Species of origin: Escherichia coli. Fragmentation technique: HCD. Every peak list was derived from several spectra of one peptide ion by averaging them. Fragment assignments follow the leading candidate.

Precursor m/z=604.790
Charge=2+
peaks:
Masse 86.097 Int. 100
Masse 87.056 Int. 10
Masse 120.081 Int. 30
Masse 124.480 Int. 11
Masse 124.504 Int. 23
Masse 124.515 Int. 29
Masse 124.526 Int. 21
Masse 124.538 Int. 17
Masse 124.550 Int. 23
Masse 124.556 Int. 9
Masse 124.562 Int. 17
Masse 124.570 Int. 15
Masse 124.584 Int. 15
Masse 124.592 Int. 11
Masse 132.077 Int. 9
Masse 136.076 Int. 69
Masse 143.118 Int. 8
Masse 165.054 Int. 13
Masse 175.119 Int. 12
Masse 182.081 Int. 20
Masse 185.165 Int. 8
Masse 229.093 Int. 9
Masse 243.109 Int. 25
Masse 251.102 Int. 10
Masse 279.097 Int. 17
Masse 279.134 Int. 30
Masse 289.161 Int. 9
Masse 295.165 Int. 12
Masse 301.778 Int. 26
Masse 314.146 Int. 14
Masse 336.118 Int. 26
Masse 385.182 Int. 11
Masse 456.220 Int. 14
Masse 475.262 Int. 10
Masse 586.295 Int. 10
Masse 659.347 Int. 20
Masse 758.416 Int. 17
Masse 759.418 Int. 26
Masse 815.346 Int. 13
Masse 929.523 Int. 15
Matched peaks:
- 182.081: y(1) +Y
- 295.165: y(2) +I
- 243.109: b(2) +NQ
- 314.146: b(3) +A
- 385.182: b(4) +A
- 456.220: b(5) +A
- 815.346: b(9)
- 87.056: a(1)
- 229.093: internal GGN
- 86.097: immonium L/I
- 136.076: immonium Y
Call: NQAAAMGGNVIY (99%)
Modifications: none | Chemical formula: C51H81N15O17S | Monoisotopic mass: 1207.5656 Da | Protein match: Uncharacterized protein YjeI (yjeI, P0AF70) | Residues: 77-88 | Organism: Escherichia coli | Stretches of unproven order: N1-Q2, M6-N9